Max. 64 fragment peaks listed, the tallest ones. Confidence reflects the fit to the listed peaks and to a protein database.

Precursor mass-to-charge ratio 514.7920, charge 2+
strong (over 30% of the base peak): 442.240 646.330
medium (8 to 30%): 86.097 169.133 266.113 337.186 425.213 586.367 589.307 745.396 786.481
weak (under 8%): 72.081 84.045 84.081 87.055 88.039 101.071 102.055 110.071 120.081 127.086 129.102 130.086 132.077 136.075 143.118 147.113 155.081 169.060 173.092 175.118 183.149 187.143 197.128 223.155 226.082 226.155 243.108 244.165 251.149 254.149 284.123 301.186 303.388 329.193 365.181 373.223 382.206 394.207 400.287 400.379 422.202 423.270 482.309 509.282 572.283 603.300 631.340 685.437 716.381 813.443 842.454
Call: NQTVALLNR
Probability: 0.70
Runners-up: TLPLEETPK via the M+1 peak [0.10]
Fragment ions, taking the likeliest candidate:
imm V 72.081
imm Q-NH3 84.045
imm L/I 86.097
a1 87.055
imm Q 101.071
y1 175.118
b2-NH3 226.082
b2 243.108
b4-H2O 425.213
y5 586.367
y6 685.437
y7 786.481

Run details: Biological source: Schistosoma mansoni. Experimental condition: material: esophageal fragment of adult worm; time: adult, 45 days after mouse infection. The proteins underwent trypsin digestion. Analysis was carried out on Q Exactive HF.